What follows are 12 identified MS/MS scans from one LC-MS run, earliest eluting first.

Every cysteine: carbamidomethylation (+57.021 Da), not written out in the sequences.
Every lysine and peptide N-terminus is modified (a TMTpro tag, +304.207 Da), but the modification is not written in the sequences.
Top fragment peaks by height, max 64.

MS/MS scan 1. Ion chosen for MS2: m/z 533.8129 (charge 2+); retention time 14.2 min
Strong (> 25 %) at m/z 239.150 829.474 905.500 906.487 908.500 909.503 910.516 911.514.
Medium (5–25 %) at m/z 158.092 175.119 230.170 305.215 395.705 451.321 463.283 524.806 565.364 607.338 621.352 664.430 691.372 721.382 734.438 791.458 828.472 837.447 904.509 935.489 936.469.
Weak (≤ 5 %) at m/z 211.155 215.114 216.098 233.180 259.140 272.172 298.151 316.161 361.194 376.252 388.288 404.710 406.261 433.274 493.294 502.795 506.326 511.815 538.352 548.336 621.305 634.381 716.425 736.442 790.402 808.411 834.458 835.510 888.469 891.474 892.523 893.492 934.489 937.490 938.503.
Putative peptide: AGTSLGTR
Confidence in the match: 90%
PTMs: only the fixed ones; Matched intensity: 13%; Bonds covered: 6 of 7
Ions assigned: y1 175.119 | y7 691.372 | b1 376.252 | b2 433.274 | b4 621.352 | b5 734.438 | b6 791.458 | y1-NH3 158.092 | y2-NH3 259.140 | y3-NH3 316.161 | b5-H2O 716.425 | a3 506.326 | precursor-H2O++ 524.806 | tag ion 305.215

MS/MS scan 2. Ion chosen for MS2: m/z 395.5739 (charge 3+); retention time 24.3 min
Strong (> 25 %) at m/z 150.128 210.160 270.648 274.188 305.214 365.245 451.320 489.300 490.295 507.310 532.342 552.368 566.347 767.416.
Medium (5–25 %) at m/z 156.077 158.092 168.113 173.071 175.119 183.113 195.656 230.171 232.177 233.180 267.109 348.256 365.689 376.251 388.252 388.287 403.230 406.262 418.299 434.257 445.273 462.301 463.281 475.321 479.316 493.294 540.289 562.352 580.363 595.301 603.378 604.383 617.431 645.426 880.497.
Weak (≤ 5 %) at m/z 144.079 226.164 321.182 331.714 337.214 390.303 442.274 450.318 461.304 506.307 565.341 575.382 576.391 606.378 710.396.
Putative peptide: IGGLHEVR
Confidence in the match: 99%
PTMs: only the fixed ones; Matched intensity: 28%; Bonds covered: 7 of 7
Ions assigned: y1 175.119 | y2 274.188 | y3 403.230 | y4 540.289 | y4++ 270.648 | y6 710.396 | y7 767.416 | b1 418.299 | b2 475.321 | b3 532.342 | b4 645.426 | y1-NH3 158.092 | a1 390.303 | a4 617.431 | tag ion 305.214

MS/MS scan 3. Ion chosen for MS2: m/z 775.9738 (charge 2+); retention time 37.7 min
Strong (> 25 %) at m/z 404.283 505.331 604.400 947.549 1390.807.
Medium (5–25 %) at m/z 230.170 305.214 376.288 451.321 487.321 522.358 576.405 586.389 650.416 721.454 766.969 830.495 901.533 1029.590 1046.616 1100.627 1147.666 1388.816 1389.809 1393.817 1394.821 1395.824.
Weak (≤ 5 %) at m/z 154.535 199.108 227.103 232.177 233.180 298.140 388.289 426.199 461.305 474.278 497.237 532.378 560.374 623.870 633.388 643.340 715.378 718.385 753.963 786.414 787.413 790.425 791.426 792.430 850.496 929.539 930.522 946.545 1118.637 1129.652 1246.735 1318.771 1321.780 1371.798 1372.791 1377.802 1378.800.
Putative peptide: VTVPEAQAK
Confidence in the match: 99%
PTMs: only the fixed ones; Matched intensity: 68%; Bonds covered: 8 of 8
Ions assigned: y1 451.321 | y2 522.358 | y3 650.416 | y4 721.454 | y5 850.496 | y6 947.549 | y6++ 474.278 | y7 1046.616 | y8 1147.666 | b1 404.283 | b2 505.331 | b3 604.400 | b5 830.495 | b6 901.533 | b7 1029.590 | b8 1100.627 | y3-NH3 633.388 | y6-H2O 929.539 | y6-NH3 930.522 | y8-H2O 1129.652 | b2-H2O 487.321 | b3-H2O 586.389 | a1 376.288 | a3 576.405 | precursor-H2O++ 766.969 | internal PE-CO 199.108 | internal PE 227.103 | internal PEA 298.140 | internal PEAQ 426.199 | internal PEAQA 497.237 | tag ion 305.214

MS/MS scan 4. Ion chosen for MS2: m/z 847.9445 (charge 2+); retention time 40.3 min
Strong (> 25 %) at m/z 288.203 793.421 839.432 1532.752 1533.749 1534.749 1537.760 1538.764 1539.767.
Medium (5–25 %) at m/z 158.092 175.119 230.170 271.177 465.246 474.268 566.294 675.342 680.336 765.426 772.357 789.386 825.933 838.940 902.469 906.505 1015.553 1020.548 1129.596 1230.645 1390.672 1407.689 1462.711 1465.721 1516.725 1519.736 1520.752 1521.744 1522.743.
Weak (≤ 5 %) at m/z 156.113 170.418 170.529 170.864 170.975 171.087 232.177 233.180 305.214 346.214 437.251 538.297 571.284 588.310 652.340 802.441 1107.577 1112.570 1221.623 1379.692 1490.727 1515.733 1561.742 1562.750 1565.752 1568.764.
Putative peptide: CTNILNSNGELR
Confidence in the match: 99%
PTMs: only the fixed ones; Matched intensity: 39%; Bonds covered: 10 of 11
Ions assigned: y1 175.119 | y2 288.203 | y4 474.268 | y5 588.310 | y6 675.342 | y7 789.386 | y8 902.469 | y9 1015.553 | y10 1129.596 | y11 1230.645 | b1 465.246 | b2 566.294 | b3 680.336 | b4 793.421 | b5 906.505 | b6 1020.548 | b7 1107.577 | b8 1221.623 | b10 1407.689 | y1-NH3 158.092 | y2-NH3 271.177 | y5-NH3 571.284 | y7-NH3 772.357 | y10-NH3 1112.570 | b10-NH3 1390.672 | a1 437.251 | a2 538.297 | a3 652.340 | a4 765.426 | a10 1379.692 | precursor-H2O++ 838.940 | precursor-NH3++ 839.432 | tag ion 305.214

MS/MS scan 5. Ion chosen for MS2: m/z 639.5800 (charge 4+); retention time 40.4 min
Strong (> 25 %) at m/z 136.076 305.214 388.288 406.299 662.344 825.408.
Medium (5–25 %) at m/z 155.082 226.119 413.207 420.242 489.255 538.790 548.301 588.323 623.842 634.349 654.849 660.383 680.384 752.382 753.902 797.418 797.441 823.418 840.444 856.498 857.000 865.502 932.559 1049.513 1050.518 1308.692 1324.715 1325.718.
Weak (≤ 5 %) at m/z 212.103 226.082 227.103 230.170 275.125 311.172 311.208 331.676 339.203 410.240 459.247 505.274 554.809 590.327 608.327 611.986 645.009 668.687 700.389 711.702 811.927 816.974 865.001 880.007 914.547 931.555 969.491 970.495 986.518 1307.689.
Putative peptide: TFTGEHVVALM(ox)PEAGSPQHAR
Confidence in the match: 90%
PTMs: oxidation on M11; Matched intensity: 17%; Bonds covered: 10 of 20
Ions assigned: y5 608.327 | y7 752.382 | y8 823.418 | y10 1049.513 | b5 840.444 | b6++ 489.255 | b7++ 538.790 | b8++ 588.323 | b9++ 623.842 | b10++ 680.384 | b11++ 753.902 | tag ion 305.214

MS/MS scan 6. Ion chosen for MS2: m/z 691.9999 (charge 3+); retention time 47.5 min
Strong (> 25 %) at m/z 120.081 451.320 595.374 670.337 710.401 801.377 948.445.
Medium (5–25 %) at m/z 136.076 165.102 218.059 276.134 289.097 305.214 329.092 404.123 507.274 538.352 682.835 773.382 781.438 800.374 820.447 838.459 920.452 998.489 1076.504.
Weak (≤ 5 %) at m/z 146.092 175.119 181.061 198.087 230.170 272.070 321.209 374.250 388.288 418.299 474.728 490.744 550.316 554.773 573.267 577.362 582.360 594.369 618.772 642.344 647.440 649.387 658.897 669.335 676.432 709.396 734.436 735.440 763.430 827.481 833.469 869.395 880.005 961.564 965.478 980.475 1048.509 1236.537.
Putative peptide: SDYMFQCGADGSK
Confidence in the match: 99%
PTMs: only the fixed ones; Matched intensity: 82%; Bonds covered: 11 of 12
Ions assigned: y1 451.320 | y2 538.352 | y3 595.374 | y4 710.401 | y5 781.438 | y6 838.459 | y7 998.489 | b2 507.274 | b3 670.337 | b4 801.377 | b5 948.445 | b6 1076.504 | b7 1236.537 | y3-H2O 577.362 | y5-H2O 763.430 | y6-H2O 820.447 | y7-H2O 980.475 | y7-H2O++ 490.744 | y8-H2O++ 554.773 | a3 642.344 | a4 773.382 | a5 920.452 | a6 1048.509 | internal CG 218.059 | internal FQ 276.134 | internal QC 289.097 | internal CGAD 404.123 | immonium F 120.081 | immonium Y 136.076 | tag ion 305.214

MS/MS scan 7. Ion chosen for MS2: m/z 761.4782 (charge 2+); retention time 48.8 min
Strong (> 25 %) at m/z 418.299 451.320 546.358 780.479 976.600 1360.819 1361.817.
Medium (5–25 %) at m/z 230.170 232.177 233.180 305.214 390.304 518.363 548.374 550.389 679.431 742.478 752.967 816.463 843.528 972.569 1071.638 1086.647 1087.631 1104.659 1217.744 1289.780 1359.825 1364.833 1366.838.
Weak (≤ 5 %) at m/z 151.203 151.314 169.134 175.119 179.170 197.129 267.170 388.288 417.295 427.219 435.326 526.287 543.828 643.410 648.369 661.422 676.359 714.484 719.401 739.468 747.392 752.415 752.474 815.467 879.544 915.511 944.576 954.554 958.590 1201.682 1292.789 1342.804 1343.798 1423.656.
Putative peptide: LQPVTEVK
Confidence in the match: 99%
PTMs: only the fixed ones; Matched intensity: 65%; Bonds covered: 7 of 7
Ions assigned: y1 451.320 | y2 550.389 | y3 679.431 | y4 780.479 | y5 879.544 | y6 976.600 | y7 1104.659 | b1 418.299 | b2 546.358 | b3 643.410 | b4 742.478 | b5 843.528 | b6 972.569 | b7 1071.638 | y3-H2O 661.422 | y6-H2O 958.590 | y7-H2O 1086.647 | y7-NH3 1087.631 | y7-H2O++ 543.828 | b6-H2O 954.554 | a1 390.304 | a2 518.363 | a4 714.484 | a6 944.576 | precursor-H2O++ 752.474 | precursor-NH3++ 752.967 | internal PV-CO 169.134 | internal PV 197.129 | internal PVTE 427.219 | internal PVTEV 526.287 | tag ion 305.214

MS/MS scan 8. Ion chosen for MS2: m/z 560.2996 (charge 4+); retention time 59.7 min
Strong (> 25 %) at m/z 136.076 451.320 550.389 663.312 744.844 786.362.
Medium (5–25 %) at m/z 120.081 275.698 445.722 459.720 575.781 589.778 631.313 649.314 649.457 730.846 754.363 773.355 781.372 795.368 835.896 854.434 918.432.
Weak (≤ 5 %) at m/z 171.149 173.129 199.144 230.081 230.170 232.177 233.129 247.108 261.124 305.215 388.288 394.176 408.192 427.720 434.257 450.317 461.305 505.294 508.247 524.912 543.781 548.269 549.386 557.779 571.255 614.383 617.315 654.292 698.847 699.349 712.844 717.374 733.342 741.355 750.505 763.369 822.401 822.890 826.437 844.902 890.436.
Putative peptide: EAM(ox)EHPYFYTVVK
Confidence in the match: 99%
PTMs: oxidation on M3; Matched intensity: 80%; Bonds covered: 11 of 12
Ions assigned: y1 451.320 | y2 550.389 | y2++ 275.698 | y3 649.457 | y4 750.505 | b1 434.257 | b2 505.294 | b4 781.372 | b5 918.432 | b5++ 459.720 | b6++ 508.247 | b7++ 589.778 | b8++ 663.312 | b9++ 744.844 | b10++ 795.368 | b11++ 844.902 | b4-CH4SO 717.374 | b4-H2O 763.369 | b5-CH4SO 854.434 | b10-H2O++ 786.362 | b11-H2O++ 835.896 | a5 890.436 | internal VV-CO 171.149 | internal VV 199.144 | internal PY-CO 233.129 | internal PY 261.124 | internal PYF 408.192 | internal PYFY 571.255 | immonium F 120.081 | immonium Y 136.076 | tag ion 305.215

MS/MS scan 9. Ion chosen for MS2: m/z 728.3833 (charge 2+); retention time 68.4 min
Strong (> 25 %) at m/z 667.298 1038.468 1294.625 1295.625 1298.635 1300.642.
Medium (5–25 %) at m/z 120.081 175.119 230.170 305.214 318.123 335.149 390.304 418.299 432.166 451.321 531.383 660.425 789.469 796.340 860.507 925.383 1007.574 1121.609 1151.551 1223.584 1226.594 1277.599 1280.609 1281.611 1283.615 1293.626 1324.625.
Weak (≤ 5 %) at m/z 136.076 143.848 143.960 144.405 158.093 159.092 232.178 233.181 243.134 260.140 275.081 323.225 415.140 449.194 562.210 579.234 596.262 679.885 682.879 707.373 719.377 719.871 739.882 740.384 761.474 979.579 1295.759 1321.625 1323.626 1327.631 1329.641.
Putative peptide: LLEEAFNCR
Confidence in the match: 99%
PTMs: only the fixed ones; Matched intensity: 38%; Bonds covered: 8 of 8
Ions assigned: y1 175.119 | y2 335.149 | y3 449.194 | y4 596.262 | y5 667.298 | y6 796.340 | y7 925.383 | y8 1038.468 | b1 418.299 | b2 531.383 | b3 660.425 | b4 789.469 | b5 860.507 | b6 1007.574 | b7 1121.609 | y1-NH3 158.093 | y2-NH3 318.123 | y3-NH3 432.166 | y4-NH3 579.234 | a1 390.304 | a4 761.474 | a6 979.579 | precursor-H2O++ 719.377 | precursor-NH3++ 719.871 | immonium F 120.081 | tag ion 305.214

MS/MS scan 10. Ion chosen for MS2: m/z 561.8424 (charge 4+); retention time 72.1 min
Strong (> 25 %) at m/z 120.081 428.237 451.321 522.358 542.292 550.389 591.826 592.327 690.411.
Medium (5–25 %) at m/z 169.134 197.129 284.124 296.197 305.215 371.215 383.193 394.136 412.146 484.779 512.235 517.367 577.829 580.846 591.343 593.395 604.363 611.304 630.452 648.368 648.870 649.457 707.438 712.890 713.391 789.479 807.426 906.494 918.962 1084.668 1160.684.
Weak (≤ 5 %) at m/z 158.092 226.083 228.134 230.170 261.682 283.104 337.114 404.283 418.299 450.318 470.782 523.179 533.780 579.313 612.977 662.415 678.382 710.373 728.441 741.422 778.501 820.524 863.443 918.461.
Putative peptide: GTAGVVPVVPGEVEVVK
Confidence in the match: 99%
PTMs: only the fixed ones; Matched intensity: 40%; Bonds covered: 8 of 16
Ions assigned: y1 451.321 | y2 550.389 | y3 649.457 | y4 778.501 | y8 1160.684 | y8++ 580.846 | y11++ 728.441 | b4 591.343 | b5 690.411 | b6 789.479 | b9 1084.668 | a5 662.415 | internal AGV 228.134 | internal PGE 284.124 | internal VVP 296.197 | internal VPGE 383.193 | internal PGEVE 512.235 | internal PVVPGE 579.313 | internal PGEVEV 611.304 | tag ion 305.215

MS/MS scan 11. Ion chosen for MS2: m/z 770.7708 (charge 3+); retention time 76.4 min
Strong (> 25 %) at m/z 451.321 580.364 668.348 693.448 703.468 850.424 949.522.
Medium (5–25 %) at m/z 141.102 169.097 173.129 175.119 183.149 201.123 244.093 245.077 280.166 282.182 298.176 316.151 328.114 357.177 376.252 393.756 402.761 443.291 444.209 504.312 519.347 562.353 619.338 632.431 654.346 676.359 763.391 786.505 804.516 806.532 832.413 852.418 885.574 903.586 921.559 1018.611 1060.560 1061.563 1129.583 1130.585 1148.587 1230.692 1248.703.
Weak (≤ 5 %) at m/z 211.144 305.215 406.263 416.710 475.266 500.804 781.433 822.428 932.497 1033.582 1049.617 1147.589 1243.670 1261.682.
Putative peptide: TLLATVDETIPALPASTHR
Confidence in the match: 99%
PTMs: only the fixed ones; Matched intensity: 39%; Bonds covered: 12 of 18
Ions assigned: y1 175.119 | y6 668.348 | y7 781.433 | y9 949.522 | y9++ 475.266 | b1 406.263 | b2 519.347 | b3 632.431 | b4 703.468 | b5 804.516 | b6 903.586 | b7 1018.611 | b9 1248.703 | y9-NH3 932.497 | b5-H2O 786.505 | b6-H2O 885.574 | b9-H2O 1230.692 | internal IPA 282.182 | internal TVD 316.151 | internal PAST 357.177 | tag ion 305.215

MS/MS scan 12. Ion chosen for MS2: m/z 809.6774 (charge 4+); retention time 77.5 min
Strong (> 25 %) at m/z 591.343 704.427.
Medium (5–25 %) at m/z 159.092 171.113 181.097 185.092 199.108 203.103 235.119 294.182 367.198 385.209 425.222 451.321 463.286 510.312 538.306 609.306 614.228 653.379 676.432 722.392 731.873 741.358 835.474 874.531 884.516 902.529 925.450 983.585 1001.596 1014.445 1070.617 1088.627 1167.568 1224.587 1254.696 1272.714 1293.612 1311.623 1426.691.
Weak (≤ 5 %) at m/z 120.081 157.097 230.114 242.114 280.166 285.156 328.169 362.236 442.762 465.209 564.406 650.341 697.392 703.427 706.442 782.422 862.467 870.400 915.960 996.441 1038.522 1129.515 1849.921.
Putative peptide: GTQLPTVSPSPPVMIPTVPHTEYIEGSP
Confidence in the match: 90%
PTMs: only the fixed ones; Matched intensity: 72%; Bonds covered: 11 of 27
Ions assigned: y2 203.103 | y10 1129.515 | y13 1426.691 | b1 362.236 | b2 463.286 | b3 591.343 | b4 704.427 | b6 902.529 | b7 1001.596 | b8 1088.627 | b10 1272.714 | y2-H2O 185.092 | y3-H2O 242.114 | y9-H2O 1014.445 | y12-H2O 1311.623 | b6-H2O 884.516 | b7-H2O 983.585 | b8-H2O 1070.617 | b10-H2O 1254.696 | a4 676.432 | a6 874.531 | internal PT-CO 171.113 | internal PT-H2O 181.097 | internal PT 199.108 | internal TQ 230.114 | internal PH 235.119 | internal PPV 294.182 | internal PVM 328.169 | internal PTVS 385.209 | internal PPVM 425.222 | internal PHTE 465.209 | internal PPVMI 538.306 | internal PSPPVM 609.306 | internal PHTEYI 741.358

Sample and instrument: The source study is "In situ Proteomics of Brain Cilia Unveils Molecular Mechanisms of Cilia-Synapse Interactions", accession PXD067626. The sample was prepared from Mus musculus. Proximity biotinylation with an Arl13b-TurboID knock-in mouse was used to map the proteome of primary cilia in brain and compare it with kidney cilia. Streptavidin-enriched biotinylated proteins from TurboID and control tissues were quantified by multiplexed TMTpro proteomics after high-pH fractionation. Sample details: extract: streptavidin-enriched biotinylated proteins; fraction: fraction 6. Digestion was done with trypsin. Fragmentation | HCD.